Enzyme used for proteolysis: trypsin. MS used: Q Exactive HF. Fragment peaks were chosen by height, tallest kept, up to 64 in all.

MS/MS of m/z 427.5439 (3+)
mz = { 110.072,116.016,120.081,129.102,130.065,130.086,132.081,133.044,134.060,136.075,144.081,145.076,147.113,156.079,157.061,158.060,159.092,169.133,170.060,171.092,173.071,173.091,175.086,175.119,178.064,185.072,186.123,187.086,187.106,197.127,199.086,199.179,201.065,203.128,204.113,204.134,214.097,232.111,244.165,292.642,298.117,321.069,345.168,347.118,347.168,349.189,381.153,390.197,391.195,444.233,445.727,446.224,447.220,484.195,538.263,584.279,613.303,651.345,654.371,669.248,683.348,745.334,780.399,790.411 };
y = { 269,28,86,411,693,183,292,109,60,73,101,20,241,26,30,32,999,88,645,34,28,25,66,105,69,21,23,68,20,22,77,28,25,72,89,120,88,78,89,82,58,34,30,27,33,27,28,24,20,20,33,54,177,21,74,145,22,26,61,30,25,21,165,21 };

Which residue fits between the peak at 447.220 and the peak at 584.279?
Measured gap 137.059 versus residue mass 137.059: a match to histidine (H).

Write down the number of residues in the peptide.
Length: 11 residues.

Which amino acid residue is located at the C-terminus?
That is lysine (K).

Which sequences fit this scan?
WWQPVHGGEGK
Chance of being right: 0.99
Also possible: none in contention

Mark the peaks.
147.113 y1
204.134 y2
390.197 y4
447.220 y5
584.279 y6
292.642 y6++
683.348 y7
780.399 y8
129.102 y1-H2O
130.086 y1-NH3
186.123 y2-H2O
187.106 y2-NH3
445.727 y9-H2O++
484.195 b3-NH3
345.168 a2
381.153 int. HGGE
110.072 immonium H
159.092 immonium W

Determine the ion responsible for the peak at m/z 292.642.
m/z 292.642 is due to y6++, that is, the last 6 residues (HGGEGK), charge 2+.